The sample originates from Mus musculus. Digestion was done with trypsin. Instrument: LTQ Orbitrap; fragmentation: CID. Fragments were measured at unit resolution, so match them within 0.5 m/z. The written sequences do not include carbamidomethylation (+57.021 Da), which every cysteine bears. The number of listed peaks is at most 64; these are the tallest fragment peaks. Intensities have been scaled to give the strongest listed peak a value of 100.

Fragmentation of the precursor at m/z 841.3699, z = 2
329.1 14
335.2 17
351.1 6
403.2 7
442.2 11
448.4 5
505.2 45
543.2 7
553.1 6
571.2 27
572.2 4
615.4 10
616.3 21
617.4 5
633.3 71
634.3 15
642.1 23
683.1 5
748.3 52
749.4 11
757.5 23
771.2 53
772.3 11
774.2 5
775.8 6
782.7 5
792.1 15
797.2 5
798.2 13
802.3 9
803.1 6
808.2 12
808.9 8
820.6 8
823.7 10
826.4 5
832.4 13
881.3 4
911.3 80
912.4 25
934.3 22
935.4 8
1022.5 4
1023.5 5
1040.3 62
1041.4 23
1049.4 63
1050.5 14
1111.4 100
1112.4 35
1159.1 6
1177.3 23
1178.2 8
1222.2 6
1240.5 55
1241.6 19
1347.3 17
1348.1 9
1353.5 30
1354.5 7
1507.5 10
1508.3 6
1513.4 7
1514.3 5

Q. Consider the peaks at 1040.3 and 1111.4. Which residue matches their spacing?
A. The spacing comes out at 71.1. That corresponds to alanine (A), residue mass 71.0.

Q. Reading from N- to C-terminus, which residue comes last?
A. Arginine (R)

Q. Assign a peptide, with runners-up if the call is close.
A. PACLEAEYDQGLCR
Confidence: firm, 99%

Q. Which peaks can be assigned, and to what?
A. [(335.2, "y2"), (505.2, "y4"), (633.3, "y5"), (748.3, "y6"), (911.3, "y7"), (1040.3, "y8"), (1111.4, "y9"), (1240.5, "y10"), (1353.5, "y11"), (757.5, "y12²⁺"), (329.1, "b3"), (442.2, "b4"), (571.2, "b5"), (642.1, "b6"), (771.2, "b7"), (934.3, "b8"), (1049.4, "b9"), (1177.3, "b10"), (1507.5, "b13"), (616.3, "y5-NH3"), (1022.5, "y8-H2O"), (1023.5, "y8-NH3"), (553.1, "b5-H2O"), (543.2, "a5"), (832.4, "prec-H2O²⁺"), (572.2, "b5 M+1"), (617.4, "y5-NH3 M+1"), (634.3, "y5 M+1"), (749.4, "y6 M+1"), (772.3, "b7 M+1"), (912.4, "y7 M+1"), (935.4, "b8 M+1"), (1041.4, "y8 M+1"), (1050.5, "b9 M+1"), (1112.4, "y9 M+1"), (1178.2, "b10 M+1"), (1241.6, "y10 M+1"), (1354.5, "y11 M+1"), (1508.3, "b13 M+1")]